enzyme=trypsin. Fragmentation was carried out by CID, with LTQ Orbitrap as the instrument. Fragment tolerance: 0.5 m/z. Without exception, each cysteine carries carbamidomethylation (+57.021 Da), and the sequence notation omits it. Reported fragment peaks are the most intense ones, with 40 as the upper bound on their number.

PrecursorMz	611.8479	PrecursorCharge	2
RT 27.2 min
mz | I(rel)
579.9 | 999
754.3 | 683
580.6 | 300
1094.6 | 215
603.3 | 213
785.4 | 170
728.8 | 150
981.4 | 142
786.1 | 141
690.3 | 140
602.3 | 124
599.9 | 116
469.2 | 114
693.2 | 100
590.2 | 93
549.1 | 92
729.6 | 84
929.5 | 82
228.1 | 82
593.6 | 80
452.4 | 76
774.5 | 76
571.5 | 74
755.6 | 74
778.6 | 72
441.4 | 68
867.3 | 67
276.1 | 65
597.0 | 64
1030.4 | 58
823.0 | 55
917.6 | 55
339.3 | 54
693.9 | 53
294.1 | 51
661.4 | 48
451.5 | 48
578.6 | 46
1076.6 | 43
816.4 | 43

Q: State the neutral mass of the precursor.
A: 1221.681 Da, found by subtracting 1.00728 from the m/z and multiplying the difference by 2.

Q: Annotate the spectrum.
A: 294.1 is y2 +M(+15.99)K; 754.3 is y6; 867.3 is y7 +I; 981.4 is y8 +N; 1094.6 is y9 +L; 469.2 is b4; 816.4 is b7 +PSY; 929.5 is b8 +I; 276.1 is y2-H2O; 339.3 is b3-NH3; 441.4 is a4

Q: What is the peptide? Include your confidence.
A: KLNIPSYIM(+15.99)K (confidence 0.99)

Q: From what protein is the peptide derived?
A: Small ribosomal subunit protein uS4 (rpsD, A0A1F2PLW5, Acetobacterium wieringae), residues 132 to 141.

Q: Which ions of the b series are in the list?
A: b4, b7 and b8.

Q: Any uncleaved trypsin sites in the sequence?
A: n = 1; after K1.